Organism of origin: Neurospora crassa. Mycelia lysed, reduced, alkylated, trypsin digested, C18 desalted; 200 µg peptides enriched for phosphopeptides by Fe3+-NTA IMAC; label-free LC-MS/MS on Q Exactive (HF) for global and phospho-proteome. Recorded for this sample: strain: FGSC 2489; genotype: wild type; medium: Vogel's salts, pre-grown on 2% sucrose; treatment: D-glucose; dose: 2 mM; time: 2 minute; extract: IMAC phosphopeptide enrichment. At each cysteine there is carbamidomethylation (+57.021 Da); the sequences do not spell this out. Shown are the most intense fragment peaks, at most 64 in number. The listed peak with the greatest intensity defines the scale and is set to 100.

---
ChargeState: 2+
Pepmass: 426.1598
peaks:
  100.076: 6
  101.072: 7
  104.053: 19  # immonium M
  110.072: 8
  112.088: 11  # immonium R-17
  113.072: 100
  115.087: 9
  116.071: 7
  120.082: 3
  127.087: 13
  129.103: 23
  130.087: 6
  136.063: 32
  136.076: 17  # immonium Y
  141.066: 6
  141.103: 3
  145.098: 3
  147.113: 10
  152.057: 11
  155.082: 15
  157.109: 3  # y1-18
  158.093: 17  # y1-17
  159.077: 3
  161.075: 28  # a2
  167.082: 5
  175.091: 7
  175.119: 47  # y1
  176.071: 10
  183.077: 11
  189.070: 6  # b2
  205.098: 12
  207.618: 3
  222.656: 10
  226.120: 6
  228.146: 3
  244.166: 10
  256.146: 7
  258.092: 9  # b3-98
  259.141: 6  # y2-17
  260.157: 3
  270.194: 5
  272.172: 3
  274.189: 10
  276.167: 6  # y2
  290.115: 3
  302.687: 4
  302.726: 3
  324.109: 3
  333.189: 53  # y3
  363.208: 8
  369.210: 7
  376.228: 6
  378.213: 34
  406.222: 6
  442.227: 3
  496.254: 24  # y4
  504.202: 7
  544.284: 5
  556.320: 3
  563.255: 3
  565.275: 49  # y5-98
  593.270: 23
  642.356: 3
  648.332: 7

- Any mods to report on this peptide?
  Yes. Mods: phosphorylation on S3.

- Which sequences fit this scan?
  {"GMS[+79.9663]YGTR": "high, 99%"}

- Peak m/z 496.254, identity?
  m/z 496.254 represents y4, namely the last 4 residues (YGTR), charge 1+.

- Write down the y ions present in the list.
  y1, y2, y3 and y4.